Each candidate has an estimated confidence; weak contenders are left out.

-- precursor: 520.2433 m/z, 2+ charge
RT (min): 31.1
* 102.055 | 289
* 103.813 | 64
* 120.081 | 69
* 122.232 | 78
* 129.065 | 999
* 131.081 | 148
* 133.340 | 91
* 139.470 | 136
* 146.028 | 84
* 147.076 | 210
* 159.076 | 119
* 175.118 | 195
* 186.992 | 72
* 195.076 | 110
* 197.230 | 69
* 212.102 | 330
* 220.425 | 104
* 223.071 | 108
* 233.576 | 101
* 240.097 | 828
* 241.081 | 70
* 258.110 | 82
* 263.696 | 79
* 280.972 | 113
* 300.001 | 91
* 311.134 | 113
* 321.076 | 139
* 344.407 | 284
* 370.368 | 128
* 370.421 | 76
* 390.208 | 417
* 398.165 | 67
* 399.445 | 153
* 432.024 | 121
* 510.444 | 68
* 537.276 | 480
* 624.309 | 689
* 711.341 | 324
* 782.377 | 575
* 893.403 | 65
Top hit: EQASSFTNR 99%
Elemental formula: C42H66N14O17; Calculated monoisotopic mass: 1038.4730 Da; Intensity explained: 54%; Bonds covered: 6 of 8
Identified fragments:
175.12	y1+
390.21	y3+
537.28	y4+
624.31	y5+
711.34	y6+
782.38	y7+
258.11	b2+
893.40	y8-NH3+
240.10	b2-H2O+
241.08	b2-NH3+
311.13	b3-H2O+
398.17	b4-H2O+
102.06	a1+
131.08	int. AS-CO
159.08	int. AS
120.08	immonium F

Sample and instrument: Experimental condition: material: cell-free expression reaction (PURE system); time: 16 h at 37 °C; extract: tryptic digest. The protein sample was treated with trypsin for digestion. MS instrument: Q Exactive.